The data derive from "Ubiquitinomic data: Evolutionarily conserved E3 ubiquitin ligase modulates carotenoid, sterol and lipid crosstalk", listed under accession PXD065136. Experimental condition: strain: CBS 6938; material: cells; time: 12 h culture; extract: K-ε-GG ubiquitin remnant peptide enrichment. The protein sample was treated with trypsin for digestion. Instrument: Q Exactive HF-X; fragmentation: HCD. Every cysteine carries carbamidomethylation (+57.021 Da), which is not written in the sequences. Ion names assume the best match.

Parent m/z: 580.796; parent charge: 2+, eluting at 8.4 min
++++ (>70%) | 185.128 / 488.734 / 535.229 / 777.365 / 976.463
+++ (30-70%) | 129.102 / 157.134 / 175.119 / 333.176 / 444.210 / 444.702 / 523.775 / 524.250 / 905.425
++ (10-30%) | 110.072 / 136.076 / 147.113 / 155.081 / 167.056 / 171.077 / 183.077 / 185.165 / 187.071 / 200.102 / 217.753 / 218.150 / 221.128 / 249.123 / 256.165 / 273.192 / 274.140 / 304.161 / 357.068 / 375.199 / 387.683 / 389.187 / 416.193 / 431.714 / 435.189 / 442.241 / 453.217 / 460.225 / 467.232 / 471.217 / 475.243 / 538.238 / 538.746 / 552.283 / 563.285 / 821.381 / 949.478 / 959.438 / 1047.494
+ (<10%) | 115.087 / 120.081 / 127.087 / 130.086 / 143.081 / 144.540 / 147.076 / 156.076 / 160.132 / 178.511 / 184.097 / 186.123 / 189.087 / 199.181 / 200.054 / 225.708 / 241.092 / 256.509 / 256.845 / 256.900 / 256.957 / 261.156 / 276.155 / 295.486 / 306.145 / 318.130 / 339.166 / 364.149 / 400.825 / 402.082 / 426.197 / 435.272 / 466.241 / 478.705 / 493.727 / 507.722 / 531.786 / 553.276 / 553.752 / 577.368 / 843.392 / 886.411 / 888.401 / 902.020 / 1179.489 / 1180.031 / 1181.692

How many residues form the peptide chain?
Length: 9 residues.

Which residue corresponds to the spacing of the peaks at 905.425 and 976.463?
The separation is 71.038, consistent with alanine (A) at residue mass 71.037.

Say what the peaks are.
175.119 → y1
304.161 → y2
375.199 → y3
535.229 → y4
777.365 → y5
389.187 → y5^2
905.425 → y6
453.217 → y6^2
976.463 → y7
488.734 → y7^2
1047.494 → y8
524.250 → y8^2
185.128 → b2
256.165 → b3
888.401 → y6-NH3
444.210 → y6-H2O^2
444.702 → y6-NH3^2
959.438 → y7-NH3
157.134 → a2
115.087 → internal AA-CO
143.081 → internal AA
200.102 → internal AQ
442.241 → internal AQK(+114.04)

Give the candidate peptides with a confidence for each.
LAAQK(+114.04)CAER - near certain, 99%